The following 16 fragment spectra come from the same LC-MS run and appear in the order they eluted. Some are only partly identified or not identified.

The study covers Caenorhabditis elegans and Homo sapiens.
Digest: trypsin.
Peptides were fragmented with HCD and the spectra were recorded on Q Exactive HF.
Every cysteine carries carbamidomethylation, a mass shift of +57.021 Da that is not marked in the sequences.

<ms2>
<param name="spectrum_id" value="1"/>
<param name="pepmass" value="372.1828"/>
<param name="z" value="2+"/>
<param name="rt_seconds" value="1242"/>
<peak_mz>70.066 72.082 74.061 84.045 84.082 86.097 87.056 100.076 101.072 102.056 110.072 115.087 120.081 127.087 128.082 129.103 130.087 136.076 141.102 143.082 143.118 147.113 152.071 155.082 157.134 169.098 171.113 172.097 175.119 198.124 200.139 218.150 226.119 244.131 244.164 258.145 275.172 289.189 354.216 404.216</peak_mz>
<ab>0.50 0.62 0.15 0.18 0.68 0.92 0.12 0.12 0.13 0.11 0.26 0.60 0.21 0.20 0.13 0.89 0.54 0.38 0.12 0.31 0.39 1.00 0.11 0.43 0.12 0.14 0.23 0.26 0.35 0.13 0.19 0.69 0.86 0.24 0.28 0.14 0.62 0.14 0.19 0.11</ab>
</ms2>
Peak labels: none
Top hit: no reliable match

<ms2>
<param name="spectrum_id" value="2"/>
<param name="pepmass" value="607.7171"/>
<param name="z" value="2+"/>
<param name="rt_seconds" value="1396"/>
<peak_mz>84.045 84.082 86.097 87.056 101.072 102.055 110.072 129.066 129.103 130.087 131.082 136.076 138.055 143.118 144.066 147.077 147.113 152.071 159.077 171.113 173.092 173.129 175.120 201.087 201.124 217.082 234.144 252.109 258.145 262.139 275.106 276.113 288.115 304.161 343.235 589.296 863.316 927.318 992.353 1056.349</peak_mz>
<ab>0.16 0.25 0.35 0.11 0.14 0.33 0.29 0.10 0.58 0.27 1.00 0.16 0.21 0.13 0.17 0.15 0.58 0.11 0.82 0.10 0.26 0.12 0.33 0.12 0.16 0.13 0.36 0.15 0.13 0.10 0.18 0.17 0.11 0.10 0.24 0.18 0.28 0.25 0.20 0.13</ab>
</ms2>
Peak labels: none
Top hit: no reliable match

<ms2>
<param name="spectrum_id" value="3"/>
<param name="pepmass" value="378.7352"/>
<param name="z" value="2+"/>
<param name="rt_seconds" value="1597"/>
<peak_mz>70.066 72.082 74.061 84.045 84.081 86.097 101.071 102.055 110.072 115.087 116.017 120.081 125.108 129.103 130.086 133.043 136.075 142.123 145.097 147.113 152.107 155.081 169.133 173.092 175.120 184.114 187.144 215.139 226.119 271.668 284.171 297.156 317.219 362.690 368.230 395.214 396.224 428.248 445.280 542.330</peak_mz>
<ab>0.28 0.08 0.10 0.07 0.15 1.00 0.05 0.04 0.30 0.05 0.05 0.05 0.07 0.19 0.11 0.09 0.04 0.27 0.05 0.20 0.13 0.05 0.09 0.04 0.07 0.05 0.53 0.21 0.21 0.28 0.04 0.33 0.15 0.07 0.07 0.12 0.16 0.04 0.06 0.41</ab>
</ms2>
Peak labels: 70.066 imm. P, 72.082 imm. V, 74.061 imm. T, 84.045 imm. Q-NH3, 84.081 imm. K-NH3, 86.097 imm. L/I, 101.071 imm. Q, 129.103 y1-H2O+, 130.086 y1-NH3+, 147.113 y1+, 187.144 a2+, 215.139 b2+, 226.119 int. PQ, 271.668 y5++, 297.156 int. PQA, 317.219 y3+, 396.224 int. PQAV, 428.248 y4-NH3+, 445.280 y4+, 542.330 y5+
Top hit: LTPQAVK [tentative, 60%] or another sequence or form [tentative, 40%]

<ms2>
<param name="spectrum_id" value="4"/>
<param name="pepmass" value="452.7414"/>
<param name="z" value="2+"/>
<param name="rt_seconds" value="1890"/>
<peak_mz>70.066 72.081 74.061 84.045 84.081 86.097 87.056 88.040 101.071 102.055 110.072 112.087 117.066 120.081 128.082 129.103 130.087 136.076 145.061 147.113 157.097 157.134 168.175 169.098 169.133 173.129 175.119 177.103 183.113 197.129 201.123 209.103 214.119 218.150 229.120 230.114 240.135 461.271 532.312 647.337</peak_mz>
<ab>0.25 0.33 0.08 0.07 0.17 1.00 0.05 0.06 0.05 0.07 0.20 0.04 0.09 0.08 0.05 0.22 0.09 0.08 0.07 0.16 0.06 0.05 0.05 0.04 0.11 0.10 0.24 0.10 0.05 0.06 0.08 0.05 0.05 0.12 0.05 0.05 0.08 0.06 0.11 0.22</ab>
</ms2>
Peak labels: none
Top hit: unidentified

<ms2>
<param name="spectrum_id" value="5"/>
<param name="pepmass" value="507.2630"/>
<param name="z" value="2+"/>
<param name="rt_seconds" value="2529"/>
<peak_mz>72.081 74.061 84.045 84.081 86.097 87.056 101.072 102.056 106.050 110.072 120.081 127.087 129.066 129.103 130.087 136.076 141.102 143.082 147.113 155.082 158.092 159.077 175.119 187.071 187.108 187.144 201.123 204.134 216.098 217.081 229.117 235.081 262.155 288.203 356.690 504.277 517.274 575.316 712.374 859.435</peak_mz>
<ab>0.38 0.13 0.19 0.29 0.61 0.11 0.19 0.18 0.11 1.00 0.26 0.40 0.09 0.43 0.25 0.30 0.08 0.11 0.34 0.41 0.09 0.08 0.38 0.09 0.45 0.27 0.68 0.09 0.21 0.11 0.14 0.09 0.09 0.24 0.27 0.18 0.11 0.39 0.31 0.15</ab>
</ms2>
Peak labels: 84.045 imm. E-H2O, 86.097 imm. L/I, 102.056 imm. E, 110.072 imm. H, 120.081 imm. F, 127.087 a2+, 155.082 b2+, 158.092 y1-NH3+, 159.077 int. AS, 175.119 y1+, 217.081 int. SE, 288.203 y2+, 356.690 y6++, 504.277 y4+, 575.316 y5+, 712.374 y6+, 859.435 y7+
Top hit: GPFHASELR [firm, 99%]
Protein match: Carboxylic ester hydrolase (cest-17, Q21266)

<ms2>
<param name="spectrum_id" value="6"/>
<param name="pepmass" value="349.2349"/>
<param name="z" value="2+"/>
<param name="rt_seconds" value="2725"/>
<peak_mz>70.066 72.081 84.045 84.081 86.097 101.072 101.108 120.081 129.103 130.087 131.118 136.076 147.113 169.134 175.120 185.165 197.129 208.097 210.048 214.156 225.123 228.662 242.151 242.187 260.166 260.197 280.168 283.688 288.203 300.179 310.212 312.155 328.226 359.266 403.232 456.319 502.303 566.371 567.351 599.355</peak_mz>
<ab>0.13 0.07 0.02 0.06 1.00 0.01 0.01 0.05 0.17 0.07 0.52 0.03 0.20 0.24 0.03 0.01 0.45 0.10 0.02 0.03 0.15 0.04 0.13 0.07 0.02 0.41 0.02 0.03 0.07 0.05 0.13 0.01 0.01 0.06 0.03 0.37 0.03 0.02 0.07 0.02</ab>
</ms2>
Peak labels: 70.066 imm. P, 72.081 imm. V, 84.081 imm. K-NH3, 86.097 imm. L/I, 101.072 a2+, 101.108 imm. K, 129.103 y1-H2O+, 130.087 y1-NH3+, 147.113 y1+, 169.134 int. PV-CO, 197.129 int. PV, 214.156 a3+, 228.662 y4++, 242.151 b3+, 242.187 y2-H2O+, 260.197 y2+, 310.212 int. LPV, 359.266 y3+, 456.319 y4+
Top hit: AGLPVIK [tentative, 55%] or another sequence or form [tentative, 45%]

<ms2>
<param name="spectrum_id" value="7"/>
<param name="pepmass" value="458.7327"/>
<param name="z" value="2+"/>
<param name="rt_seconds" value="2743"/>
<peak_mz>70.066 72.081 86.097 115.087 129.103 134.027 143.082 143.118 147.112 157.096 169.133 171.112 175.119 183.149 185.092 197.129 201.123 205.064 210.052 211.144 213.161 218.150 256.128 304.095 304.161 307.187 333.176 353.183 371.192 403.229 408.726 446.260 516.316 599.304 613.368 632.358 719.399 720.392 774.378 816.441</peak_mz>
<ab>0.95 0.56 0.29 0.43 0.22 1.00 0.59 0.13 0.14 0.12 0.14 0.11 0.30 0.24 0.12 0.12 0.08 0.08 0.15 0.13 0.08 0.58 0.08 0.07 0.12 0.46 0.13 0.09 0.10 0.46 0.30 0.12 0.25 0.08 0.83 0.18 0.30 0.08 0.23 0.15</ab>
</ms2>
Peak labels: none
Top hit: none found

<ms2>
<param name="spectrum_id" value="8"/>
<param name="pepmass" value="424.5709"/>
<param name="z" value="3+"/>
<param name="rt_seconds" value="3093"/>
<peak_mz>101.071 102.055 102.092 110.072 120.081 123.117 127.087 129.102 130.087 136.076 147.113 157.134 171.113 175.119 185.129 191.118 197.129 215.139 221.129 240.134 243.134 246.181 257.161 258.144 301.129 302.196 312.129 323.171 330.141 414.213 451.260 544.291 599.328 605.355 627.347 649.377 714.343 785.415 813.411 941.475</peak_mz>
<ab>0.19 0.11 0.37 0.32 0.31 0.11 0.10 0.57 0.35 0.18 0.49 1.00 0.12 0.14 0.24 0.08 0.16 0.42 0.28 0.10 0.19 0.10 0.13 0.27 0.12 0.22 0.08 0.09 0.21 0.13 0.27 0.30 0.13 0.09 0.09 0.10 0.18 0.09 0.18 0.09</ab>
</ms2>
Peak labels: 101.071 imm. Q, 102.055 imm. E, 129.102 y1-H2O+, 130.087 y1-NH3+, 147.113 y1+, 157.134 a2+, 185.129 b2+, 257.161 y2-H2O+, 258.144 y2-NH3+, 451.260 y7++, 544.291 y9++
Top hit: ALADERELVQK [fair, 80%] or another sequence or form [speculative, 20%]

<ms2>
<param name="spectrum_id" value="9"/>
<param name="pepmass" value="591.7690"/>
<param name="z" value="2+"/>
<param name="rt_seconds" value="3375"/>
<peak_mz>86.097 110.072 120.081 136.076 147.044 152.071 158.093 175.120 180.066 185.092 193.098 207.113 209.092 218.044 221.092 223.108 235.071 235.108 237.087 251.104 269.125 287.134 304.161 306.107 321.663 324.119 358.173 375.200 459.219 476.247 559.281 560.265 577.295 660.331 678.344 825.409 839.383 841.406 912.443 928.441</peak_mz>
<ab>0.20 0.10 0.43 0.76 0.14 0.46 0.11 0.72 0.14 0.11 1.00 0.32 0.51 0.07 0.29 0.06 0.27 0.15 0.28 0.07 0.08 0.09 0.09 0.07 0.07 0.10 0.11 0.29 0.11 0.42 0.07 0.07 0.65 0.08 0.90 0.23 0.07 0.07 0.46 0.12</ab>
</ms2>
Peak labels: none
Top hit: none found

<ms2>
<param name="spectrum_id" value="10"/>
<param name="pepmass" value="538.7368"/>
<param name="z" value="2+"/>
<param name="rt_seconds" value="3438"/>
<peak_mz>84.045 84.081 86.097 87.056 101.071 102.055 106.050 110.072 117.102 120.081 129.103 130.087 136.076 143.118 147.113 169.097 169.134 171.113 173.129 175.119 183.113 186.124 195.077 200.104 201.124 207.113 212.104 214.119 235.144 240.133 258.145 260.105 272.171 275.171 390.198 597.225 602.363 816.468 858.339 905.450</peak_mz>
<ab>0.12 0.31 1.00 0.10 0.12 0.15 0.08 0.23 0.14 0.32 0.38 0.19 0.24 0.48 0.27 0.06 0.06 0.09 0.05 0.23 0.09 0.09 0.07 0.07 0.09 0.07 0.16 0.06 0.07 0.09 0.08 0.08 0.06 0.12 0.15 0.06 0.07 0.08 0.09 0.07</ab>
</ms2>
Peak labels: none
Top hit: unidentified

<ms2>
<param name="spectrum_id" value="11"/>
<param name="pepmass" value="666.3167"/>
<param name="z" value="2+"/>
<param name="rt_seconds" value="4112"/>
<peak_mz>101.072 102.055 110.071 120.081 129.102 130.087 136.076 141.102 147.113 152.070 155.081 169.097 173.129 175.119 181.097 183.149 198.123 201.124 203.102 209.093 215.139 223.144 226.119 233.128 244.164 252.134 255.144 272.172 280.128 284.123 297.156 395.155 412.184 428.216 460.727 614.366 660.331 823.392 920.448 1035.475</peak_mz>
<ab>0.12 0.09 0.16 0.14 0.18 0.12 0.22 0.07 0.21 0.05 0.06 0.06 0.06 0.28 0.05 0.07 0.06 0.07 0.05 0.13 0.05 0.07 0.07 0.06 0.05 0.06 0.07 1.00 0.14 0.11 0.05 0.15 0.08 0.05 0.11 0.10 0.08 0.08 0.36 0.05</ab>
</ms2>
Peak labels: none
Top hit: none found

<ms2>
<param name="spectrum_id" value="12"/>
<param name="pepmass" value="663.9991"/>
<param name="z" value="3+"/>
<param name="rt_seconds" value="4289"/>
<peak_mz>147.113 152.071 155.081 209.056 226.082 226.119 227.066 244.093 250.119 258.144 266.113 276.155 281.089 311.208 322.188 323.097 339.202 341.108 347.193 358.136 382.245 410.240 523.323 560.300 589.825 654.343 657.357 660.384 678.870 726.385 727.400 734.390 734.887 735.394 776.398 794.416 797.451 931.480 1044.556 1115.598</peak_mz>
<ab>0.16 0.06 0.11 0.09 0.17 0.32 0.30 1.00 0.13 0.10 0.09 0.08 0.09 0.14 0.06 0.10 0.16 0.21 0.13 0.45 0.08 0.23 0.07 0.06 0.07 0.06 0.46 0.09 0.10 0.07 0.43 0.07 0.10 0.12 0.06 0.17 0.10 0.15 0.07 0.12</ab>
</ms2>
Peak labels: none
Top hit: none found

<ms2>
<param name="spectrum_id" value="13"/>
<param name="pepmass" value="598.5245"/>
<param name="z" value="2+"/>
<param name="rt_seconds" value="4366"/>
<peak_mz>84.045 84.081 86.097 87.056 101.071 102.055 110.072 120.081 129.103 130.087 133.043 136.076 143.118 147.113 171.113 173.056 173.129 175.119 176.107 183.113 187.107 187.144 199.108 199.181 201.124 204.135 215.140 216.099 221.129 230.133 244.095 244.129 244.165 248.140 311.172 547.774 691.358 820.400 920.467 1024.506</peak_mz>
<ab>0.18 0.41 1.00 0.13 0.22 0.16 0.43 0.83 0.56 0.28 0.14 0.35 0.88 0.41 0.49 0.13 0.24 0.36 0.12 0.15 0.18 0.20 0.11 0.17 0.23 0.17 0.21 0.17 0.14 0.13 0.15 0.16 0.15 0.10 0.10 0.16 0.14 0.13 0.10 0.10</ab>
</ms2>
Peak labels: none
Top hit: unknown

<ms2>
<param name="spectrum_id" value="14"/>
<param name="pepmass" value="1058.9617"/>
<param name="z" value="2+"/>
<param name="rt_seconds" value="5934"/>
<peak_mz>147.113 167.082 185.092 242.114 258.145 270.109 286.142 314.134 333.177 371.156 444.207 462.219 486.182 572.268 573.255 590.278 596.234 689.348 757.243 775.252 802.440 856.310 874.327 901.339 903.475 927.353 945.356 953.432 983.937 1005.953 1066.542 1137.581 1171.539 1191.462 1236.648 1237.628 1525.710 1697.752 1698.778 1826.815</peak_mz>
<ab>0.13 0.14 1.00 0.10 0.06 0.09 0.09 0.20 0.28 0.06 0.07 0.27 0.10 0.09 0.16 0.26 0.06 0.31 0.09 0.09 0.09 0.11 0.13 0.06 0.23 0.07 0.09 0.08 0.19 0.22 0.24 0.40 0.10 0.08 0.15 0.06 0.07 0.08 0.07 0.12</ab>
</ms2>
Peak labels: none
Top hit: unknown

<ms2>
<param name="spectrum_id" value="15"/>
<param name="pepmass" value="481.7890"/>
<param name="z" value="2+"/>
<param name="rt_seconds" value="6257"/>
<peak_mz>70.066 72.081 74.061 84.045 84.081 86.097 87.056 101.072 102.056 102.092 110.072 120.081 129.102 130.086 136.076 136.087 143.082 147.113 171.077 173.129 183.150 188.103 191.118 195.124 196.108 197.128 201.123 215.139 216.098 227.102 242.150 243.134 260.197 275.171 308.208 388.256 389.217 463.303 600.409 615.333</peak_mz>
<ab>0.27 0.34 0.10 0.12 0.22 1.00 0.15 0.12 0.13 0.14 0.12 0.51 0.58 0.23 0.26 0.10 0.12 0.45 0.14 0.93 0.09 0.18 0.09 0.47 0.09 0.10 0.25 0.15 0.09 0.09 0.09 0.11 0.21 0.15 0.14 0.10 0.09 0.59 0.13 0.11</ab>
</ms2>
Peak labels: 72.081 imm. V, 74.061 imm. T, 84.045 imm. Q-NH3, 84.081 imm. K-NH3, 86.097 imm. L/I, 87.056 a1+, 101.072 imm. Q, 120.081 imm. F, 129.102 y1-H2O+, 130.086 y1-NH3+, 147.113 y1+, 188.103 a2+, 216.098 b2+, 260.197 y2+, 389.217 int. FLQ, 600.409 y5+
Top hit: NTFLQVIK [fair, 70%] or another sequence or form [speculative, 30%]

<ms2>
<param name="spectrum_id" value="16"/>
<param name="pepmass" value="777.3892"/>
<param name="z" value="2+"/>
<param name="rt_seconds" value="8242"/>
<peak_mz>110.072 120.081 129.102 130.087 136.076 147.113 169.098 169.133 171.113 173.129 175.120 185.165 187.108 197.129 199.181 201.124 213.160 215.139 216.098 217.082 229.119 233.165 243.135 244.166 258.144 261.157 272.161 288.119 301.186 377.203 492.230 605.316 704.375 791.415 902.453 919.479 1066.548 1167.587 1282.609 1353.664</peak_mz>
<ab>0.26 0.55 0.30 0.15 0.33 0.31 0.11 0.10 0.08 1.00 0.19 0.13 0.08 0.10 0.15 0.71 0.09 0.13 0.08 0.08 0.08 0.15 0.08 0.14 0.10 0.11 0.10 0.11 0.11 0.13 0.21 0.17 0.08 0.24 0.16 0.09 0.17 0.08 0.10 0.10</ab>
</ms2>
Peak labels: none
Top hit: none found